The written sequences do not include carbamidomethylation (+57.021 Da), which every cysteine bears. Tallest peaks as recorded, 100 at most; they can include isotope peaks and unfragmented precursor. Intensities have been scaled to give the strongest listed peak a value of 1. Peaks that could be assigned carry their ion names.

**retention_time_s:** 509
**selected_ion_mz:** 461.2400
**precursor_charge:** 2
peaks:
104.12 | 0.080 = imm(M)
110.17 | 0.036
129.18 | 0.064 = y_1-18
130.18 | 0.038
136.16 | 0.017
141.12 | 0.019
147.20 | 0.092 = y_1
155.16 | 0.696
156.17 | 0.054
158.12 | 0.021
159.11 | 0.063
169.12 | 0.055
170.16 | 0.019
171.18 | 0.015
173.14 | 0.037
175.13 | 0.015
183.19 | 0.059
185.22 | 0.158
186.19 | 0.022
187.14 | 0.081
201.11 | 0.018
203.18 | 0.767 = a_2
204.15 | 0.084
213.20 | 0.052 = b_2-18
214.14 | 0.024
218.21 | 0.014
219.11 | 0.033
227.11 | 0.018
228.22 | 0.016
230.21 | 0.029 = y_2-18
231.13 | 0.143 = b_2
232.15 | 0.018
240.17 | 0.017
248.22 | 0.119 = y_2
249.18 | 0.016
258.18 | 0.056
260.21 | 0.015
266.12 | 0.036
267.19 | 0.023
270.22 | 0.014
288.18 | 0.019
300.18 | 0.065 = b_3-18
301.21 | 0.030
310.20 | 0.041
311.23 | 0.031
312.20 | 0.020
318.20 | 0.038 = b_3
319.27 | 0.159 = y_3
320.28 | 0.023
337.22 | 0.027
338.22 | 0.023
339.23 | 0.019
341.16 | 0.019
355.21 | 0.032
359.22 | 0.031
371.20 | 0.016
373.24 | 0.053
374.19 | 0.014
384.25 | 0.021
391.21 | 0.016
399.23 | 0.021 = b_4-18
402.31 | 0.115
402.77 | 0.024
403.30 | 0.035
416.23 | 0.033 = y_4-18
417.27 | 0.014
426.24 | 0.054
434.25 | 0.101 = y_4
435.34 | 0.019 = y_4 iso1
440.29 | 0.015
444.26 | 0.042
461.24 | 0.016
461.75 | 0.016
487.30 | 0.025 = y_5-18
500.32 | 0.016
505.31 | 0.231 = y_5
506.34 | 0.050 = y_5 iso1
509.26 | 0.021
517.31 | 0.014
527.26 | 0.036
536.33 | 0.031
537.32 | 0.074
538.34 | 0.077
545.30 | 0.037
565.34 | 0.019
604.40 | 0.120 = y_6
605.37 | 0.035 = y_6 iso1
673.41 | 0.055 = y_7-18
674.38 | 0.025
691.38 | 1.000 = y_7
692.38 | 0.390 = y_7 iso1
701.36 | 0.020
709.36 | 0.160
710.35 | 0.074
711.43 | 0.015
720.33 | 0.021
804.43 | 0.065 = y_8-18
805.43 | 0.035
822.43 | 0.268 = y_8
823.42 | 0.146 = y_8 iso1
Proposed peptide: VMSVADATK
P(correct): 99%
Modified residues: none
Elemental formula: C38H68N10O14S
Precursor mass error: +1.9 ppm
Explained intensity: 56%
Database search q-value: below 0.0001
From protein: Ketol-acid reductoisomerase (NADP(+)) (ilvC, A9A2E4)
Protein positions: 64-72
Taxon: Nitrosopumilus maritimus
Precursor neutral mass: 920.465 Da

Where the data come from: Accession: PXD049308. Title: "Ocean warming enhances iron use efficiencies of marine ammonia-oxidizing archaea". The sample was prepared from Nitrosopumilus maritimus SCM1. The sample: strain: SCM1; material: whole cells; medium: trace metal clean medium with 1 mM ammonia. Protease: trypsin. Mass spectrometer used: Orbitrap Fusion. Fragments were measured at unit resolution, so match them within 0.5 m/z.